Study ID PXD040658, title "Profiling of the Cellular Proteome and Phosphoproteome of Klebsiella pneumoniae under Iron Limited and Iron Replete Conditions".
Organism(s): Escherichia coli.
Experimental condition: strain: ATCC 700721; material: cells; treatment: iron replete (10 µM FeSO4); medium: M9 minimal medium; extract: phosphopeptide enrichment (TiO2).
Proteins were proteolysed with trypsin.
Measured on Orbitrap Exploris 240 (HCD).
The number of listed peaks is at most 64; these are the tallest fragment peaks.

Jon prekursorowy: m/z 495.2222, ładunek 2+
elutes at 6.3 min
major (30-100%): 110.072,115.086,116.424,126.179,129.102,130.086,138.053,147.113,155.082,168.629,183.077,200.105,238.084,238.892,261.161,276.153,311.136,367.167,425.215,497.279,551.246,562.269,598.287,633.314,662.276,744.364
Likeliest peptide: [Gln->pyro-Glu]-QAQQM[Oxidation]QEK
Chance of being right: 99%
Also possible: -
Mods: cyclisation to pyroglutamate on the N-terminus and oxidation on M5; Calculated mass: 988.4284 Da; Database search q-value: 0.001; Protein match: Nucleoid-associated protein YbaB (ybaB, P0A8B7); Position in protein: 13-20; Species: Escherichia coli; Measured neutral mass: 988.430 Da
Matched peaks:
m/z 129.10: y1-H2O
m/z 130.09: y1-NH3
m/z 147.11: y1
m/z 155.08: a2
m/z 183.08: b2
m/z 276.15: y2
m/z 311.14: b3
m/z 551.25: y4
m/z 662.28: y5-NH3